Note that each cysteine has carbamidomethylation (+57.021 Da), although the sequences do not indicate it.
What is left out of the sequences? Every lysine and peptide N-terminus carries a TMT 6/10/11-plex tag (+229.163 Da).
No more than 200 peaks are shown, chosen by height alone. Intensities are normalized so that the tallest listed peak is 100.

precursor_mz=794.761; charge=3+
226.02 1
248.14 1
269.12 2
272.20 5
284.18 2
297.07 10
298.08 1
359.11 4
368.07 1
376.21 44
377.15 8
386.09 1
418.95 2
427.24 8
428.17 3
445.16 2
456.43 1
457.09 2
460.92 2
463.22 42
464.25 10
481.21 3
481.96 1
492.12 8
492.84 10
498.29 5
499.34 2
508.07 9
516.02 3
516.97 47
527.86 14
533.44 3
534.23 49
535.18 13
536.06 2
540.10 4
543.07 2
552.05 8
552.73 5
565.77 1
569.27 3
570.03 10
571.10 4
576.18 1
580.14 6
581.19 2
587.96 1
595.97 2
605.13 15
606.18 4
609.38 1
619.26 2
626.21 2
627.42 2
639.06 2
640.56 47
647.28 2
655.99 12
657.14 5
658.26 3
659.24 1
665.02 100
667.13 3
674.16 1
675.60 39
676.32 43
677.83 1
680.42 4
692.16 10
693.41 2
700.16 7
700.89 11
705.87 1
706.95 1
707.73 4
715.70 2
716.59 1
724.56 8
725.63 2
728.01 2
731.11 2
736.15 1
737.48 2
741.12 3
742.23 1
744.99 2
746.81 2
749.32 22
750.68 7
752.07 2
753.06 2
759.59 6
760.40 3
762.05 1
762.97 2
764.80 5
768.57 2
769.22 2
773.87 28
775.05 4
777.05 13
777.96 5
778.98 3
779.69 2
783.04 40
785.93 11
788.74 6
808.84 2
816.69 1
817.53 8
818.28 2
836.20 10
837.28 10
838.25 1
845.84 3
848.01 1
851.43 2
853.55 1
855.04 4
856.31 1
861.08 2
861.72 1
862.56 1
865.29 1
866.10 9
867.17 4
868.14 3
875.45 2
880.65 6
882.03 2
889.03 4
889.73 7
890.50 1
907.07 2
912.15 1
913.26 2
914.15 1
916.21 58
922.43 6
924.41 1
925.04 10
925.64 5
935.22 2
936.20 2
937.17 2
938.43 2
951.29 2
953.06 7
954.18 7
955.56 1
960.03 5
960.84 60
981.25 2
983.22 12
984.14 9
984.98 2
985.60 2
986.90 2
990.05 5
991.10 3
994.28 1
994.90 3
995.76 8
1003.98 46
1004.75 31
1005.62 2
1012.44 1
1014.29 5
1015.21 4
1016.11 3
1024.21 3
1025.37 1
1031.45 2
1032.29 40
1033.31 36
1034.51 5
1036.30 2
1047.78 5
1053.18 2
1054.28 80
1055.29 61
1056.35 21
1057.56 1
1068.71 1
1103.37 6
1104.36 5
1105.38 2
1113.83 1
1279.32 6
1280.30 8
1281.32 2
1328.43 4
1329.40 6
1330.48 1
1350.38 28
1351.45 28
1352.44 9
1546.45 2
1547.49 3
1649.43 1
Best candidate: EPLGNDGAAPGAAPVSGSAASK
Assignment confidence: almost certain
Elemental formula: C96[13C]8H170N26[15N]2O35
Backbone bonds with an ion: 13 of 21
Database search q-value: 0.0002
From protein: Vacuolar protein sorting-associated protein 11 homolog (Vps11, Q91W86)
Position in protein: 20-41
Species: Mus musculus
Observed mass: 2381.261 Da
Peak assignments:
* 376.21 = y1
* 463.22 = y2
* 534.23 = y3
* 605.13 = y4
* 692.16 = y5
* 749.32 = y6
* 836.20 = y7
* 1032.29 = y9
* 516.97 = y9²⁺
* 1103.37 = y10
* 1328.43 = y13
* 665.02 = y13²⁺
* 569.27 = b3
* 626.21 = b4
* 983.22 = b8
* 1054.28 = b9
* 527.86 = b9²⁺
* 640.56 = b12²⁺
* 1350.38 = b13
* 676.32 = b13²⁺
* 773.87 = b15²⁺
* 925.04 = b19²⁺
* 960.84 = b20²⁺
* 1003.98 = b21²⁺
* 818.28 = y7-H2O
* 655.99 = y13-H2O²⁺
* 377.15 = y1 M+1
* 464.25 = y2 M+1
* 535.18 = y3 M+1
* 606.18 = y4 M+1
* 984.14 = b8 M+1
* 1055.29 = b9 M+1
* 1104.36 = y10 M+1
* 1351.45 = b13 M+1

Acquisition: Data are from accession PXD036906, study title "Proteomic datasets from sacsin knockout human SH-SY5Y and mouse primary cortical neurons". This one is from Mus musculus. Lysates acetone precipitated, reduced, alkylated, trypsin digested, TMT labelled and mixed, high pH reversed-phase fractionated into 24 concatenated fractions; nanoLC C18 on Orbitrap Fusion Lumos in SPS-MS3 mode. Proteins were cut into peptides with trypsin. Fragmented by CID. Low-resolution MS/MS; allow 0.5 m/z on fragment masses.